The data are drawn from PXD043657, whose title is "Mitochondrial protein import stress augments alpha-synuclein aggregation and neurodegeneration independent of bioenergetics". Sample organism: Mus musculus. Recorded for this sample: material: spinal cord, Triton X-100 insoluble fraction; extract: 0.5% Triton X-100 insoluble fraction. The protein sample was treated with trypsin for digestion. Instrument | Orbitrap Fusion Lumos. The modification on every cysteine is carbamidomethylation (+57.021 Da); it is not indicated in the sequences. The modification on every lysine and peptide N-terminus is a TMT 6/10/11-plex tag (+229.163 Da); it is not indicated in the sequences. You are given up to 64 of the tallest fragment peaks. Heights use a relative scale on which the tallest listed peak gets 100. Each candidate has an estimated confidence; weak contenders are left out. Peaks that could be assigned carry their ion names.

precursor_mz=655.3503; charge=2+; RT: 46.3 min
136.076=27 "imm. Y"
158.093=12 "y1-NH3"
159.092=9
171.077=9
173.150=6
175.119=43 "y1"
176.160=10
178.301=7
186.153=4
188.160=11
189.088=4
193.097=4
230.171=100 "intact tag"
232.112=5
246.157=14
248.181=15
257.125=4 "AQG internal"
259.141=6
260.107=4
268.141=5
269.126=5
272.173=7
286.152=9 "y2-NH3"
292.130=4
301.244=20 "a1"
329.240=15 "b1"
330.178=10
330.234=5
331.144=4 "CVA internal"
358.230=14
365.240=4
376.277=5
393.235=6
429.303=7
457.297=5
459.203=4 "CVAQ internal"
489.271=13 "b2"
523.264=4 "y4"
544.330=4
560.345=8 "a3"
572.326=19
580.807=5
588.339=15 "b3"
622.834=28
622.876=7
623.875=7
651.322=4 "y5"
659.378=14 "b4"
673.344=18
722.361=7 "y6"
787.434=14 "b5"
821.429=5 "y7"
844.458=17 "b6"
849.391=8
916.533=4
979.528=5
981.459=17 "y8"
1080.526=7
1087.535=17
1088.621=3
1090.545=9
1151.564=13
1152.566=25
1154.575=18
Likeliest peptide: VCVAQGYQR
How sure: high
Competing matches: none
Modified residues: only the fixed ones
Formula: C53[13C]4H93N16[15N]O16S
Error: +3.7 ppm
Explained intensity: 48%
Cleavages seen: 7 of 8
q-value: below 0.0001
Source protein: Testican-2 (Spock2, Q9ER58)
Residues: 100-108